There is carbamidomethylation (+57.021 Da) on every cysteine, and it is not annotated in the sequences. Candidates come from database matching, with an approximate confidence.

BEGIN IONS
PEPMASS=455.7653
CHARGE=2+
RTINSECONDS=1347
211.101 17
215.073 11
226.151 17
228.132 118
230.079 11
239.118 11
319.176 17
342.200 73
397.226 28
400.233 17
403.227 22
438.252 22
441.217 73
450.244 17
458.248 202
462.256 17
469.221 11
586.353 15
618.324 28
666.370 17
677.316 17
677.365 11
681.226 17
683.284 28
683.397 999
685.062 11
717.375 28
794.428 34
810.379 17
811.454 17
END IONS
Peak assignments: 458.248 (y3 +PWR), 586.353 (y4 +K), 683.397 (y5 +P), 342.200 (y5^2), 811.454 (y6 +Q), 228.132 (b2 +VQ), 441.217 (y3-17), 666.370 (y5-17), 794.428 (y6-17)
Top candidate: VQPKPWR, 99%
Monoisotopic mass: 909.5185 Da
Mass error: -2.7 ppm
Bonds covered: 4 of 6
Measured neutral mass: 909.516 Da
Residues the ladder does not order: P5-R7

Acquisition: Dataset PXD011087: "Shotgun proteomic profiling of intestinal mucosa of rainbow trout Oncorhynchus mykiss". Organism(s): Oncorhynchus mykiss. Experimental condition: material: posterior intestinal mucosa; treatment: Yersinia ruckeri biotype 1 (CSF007-82) bath exposure; time: 3 days post exposure; extract: FASP tryptic digest. The proteins underwent trypsin digestion. The mass spectrometer was TripleTOF 5600.